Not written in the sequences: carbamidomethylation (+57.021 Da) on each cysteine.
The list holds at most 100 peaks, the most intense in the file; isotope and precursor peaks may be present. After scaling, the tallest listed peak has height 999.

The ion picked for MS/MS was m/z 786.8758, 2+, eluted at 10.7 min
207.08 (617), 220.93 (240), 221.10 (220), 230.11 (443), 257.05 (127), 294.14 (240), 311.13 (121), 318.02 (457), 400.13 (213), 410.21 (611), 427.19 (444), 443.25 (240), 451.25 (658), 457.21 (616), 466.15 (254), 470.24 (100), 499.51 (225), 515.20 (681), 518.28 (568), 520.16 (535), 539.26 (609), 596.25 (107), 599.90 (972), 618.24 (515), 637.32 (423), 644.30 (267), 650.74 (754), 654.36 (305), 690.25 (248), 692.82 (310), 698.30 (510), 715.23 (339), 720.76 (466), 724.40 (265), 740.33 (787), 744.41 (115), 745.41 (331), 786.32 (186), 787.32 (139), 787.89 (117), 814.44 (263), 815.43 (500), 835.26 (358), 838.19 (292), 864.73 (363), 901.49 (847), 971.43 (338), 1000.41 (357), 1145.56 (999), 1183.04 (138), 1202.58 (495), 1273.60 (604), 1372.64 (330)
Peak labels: 518.28 y5; 814.44 y9; 901.49 y10; 451.25 y10++; 1145.56 y12; 1202.58 y13; 1273.60 y14; 637.32 y14++; 443.25 y4-H2O; 654.36 y7-H2O; 692.82 y15-H2O++; 410.21 b5-H2O; 539.26 b6-H2O
Sequence: AVEAGEDSAAGPGKGEK, probability 90%
Mods: none; Formula: C64H105N19O27; Calculated monoisotopic mass: 1571.7427 Da; Share of listed intensity explained: 33%; Cleavages seen: 6 of 16; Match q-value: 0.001; Species: Triticum aestivum; Order taken from the database: A1-E3, E6-D7, A9-P12, G13-K17

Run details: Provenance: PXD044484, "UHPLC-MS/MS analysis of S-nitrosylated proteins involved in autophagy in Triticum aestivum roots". The sample material stems from Triticum aestivum. Sample conditions: strain: Kazanskaya Yubileinaya; material: root tips; extract: water-soluble proteins, in-gel trypsin digest of excised gel band. Digested with trypsin. Data were collected on timsTOF Pro 2.